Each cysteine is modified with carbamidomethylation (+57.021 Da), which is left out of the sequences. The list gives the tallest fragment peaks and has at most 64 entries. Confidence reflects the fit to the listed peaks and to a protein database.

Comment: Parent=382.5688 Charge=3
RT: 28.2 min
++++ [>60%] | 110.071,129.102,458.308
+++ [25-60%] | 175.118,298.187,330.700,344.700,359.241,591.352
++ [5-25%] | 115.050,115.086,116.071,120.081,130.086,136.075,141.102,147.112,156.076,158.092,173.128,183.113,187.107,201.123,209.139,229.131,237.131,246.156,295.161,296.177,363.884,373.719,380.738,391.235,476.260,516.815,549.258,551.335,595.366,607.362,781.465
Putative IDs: {"HKVSVHVLAR": "confident, 98%"}
Modifications: none | Formula: C51H88N18O12 | Theoretical neutral mass: 1144.6829 Da | Error: +1.4 ppm | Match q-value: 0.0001 | Species: Mus musculus | Neutral mass: 1144.685 Da | Order not fixed by the main ion series: H1-V3, S4-V5
Fragment ions:
175.118	y1+
246.156	y2+
359.241	y3+
458.308	y4+
595.366	y5+
298.187	y5++
781.465	y7+
391.235	y7++
551.335	b5+
344.700	b6++
158.092	y1-NH3+
229.131	y2-NH3+
187.107	internal-VS
110.071	H immonium

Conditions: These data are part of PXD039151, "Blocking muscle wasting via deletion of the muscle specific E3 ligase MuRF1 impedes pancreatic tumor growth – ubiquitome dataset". The sample material stems from Mus musculus. Tibialis anterior muscles pooled per group (3-6 mice), proteins extracted and trypsin digested, diGly (K-ε-GG) peptides enriched with the PTMScan Ubiquitin Remnant Motif kit, LC-MS/MS on Orbitrap Fusion Lumos. Sample details: material: tibialis anterior muscle (pooled); extract: diGly (K-ε-GG) ubiquitin remnant peptide enrichment. The proteins were cleaved with trypsin. Tandem mass spectra were obtained on Orbitrap Fusion Lumos by means of HCD fragmentation.